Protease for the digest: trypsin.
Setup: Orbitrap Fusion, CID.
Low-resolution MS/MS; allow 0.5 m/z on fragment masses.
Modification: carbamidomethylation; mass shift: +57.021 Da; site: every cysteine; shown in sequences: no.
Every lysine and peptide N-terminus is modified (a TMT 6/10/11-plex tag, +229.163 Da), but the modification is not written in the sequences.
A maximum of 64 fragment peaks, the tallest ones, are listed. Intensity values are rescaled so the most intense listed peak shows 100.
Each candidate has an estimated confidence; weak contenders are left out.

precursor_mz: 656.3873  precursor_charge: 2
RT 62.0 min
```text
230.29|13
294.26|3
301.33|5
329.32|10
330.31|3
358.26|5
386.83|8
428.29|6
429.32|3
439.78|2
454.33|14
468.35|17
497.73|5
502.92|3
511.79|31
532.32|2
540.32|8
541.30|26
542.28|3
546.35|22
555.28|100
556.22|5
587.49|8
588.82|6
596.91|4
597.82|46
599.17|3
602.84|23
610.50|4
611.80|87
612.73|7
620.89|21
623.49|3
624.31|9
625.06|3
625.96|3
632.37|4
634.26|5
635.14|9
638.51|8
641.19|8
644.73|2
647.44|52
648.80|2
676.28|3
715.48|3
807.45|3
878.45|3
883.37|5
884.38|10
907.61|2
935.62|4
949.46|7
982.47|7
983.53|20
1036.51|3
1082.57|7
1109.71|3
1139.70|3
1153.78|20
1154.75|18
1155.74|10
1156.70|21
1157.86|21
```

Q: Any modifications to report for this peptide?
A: The answer is no.

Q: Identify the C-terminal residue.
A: Alanine, written A.

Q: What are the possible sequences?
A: KQGYSSLA - almost certain, 99%

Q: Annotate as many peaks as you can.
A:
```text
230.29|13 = unknown
294.26|3 = unknown
301.33|5 = unknown
329.32|10 = unknown
330.31|3 = unknown
358.26|5 = unknown
386.83|8 = unknown
428.29|6 = unknown
429.32|3 = unknown
439.78|2 = unknown
454.33|14 = unknown
468.35|17 = b4++
497.73|5 = unknown
502.92|3 = unknown
511.79|31 = b5++
532.32|2 = unknown
540.32|8 = y5
541.30|26 = unknown
542.28|3 = unknown
546.35|22 = unknown
555.28|100 = b6++
556.22|5 = unknown
587.49|8 = b1
588.82|6 = unknown
596.91|4 = unknown
597.82|46 = unknown
599.17|3 = unknown
602.84|23 = unknown
610.50|4 = unknown
611.80|87 = b7++
612.73|7 = unknown
620.89|21 = unknown
623.49|3 = unknown
624.31|9 = unknown
625.06|3 = unknown
625.96|3 = unknown
632.37|4 = unknown
634.26|5 = unknown
635.14|9 = unknown
638.51|8 = unknown
641.19|8 = unknown
644.73|2 = unknown
647.44|52 = prec-H2O++
648.80|2 = unknown
676.28|3 = unknown
715.48|3 = b2
807.45|3 = unknown
878.45|3 = unknown
883.37|5 = unknown
884.38|10 = unknown
907.61|2 = a4
935.62|4 = b4
949.46|7 = unknown
982.47|7 = unknown
983.53|20 = unknown
1036.51|3 = unknown
1082.57|7 = unknown
1109.71|3 = b6
1139.70|3 = unknown
1153.78|20 = unknown
1154.75|18 = unknown
1155.74|10 = unknown
1156.70|21 = unknown
1157.86|21 = unknown
```

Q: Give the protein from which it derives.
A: Autophagy-related protein 27 (PAPYR_4120, A0ABQ8UKJ7), residues 243 to 250.

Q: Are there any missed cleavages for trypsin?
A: The number of missed sites is 1: after K1.

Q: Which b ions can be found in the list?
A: b1, b2, b4, b5, b6 and b7.

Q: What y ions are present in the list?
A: y5.